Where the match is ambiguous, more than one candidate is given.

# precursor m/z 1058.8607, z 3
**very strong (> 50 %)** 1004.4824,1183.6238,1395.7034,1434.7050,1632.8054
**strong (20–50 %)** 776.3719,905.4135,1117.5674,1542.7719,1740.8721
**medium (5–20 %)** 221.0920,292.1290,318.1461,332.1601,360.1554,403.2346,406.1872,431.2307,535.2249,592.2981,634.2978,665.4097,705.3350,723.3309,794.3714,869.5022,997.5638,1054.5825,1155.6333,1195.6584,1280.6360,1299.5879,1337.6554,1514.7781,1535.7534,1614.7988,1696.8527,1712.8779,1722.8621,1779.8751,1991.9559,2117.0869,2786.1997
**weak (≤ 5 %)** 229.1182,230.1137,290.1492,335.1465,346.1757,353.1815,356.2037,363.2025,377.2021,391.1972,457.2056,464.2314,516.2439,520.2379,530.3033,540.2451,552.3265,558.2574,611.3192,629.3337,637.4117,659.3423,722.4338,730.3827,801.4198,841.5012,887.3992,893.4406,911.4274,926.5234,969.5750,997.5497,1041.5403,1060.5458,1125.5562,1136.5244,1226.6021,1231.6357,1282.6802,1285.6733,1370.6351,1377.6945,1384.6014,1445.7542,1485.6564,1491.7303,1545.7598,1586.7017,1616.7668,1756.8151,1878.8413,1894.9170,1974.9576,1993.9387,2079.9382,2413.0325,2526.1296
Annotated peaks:
y2 +C(+57.02)R	335.1465
y3 +A	406.1872
y4 +E	535.2249
y5 +V	634.2978
y6 +A	705.3350
y7 +A	776.3719
y8 +E	905.4135
y9 +V	1004.4824
y10 +I	1117.5674
y11 +Y	1280.6360
y12 +G	1337.6554
y13 +P	1434.7050
y14 +T	1535.7534
y15 +P	1632.8054
y16 +F	1779.8751
y18 +PD	1991.9559
b4	356.2037
b6 +PV	552.3265
b7 +I	665.4097
b8 +G	722.4338
b9 +F	869.5022
b10 +G	926.5234
b11 +A	997.5638
b12 +G	1054.5825
b13 +E	1183.6238
b15 +PD	1395.7034
b16 +F	1542.7719
b18 +PT	1740.8721
y8-H2O	887.3992
y15-H2O	1614.7988
b15-H2O	1377.6945
b18-H2O	1722.8621
b30-H2O++	1491.7303
a7	637.4117
a9	841.5012
a13	1155.6333
a16	1514.7781
a18	1712.8779
int. GY	221.0920
int. VE	229.1182
int. PGY	318.1461
int. FPT	346.1757
int. PTPG	353.1815
int. PDF	360.1554
int. PGYI	431.2307
int. PDFP	457.2056
int. PTPGY	516.2439
int. PDFPT	558.2574
int. PTPGYI	629.3337
int. PGYIVE	659.3423
Proposed sequence: AAGRPVIGFGAGEPDFPTPGYIVEAAVEAC(+57.02)R (prob. 99%)
Modifications: carbamidomethylation on C30
Theoretical neutral mass: 3173.5604 Da
Error: -0.0 ppm
Share of listed intensity explained: 79%
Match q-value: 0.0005
Order not fixed by the main ion series: A1-R4, P5-V6, P14-D15, C30-R31

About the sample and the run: Sample: Streptomyces rimosus subsp. rimosus. The sample: material: cells. Digestion protease: trypsin. Data were collected on Q Exactive HF. The peak lists were processed by MaxQuant, which moves fragments of known charge to their 1+ m/z.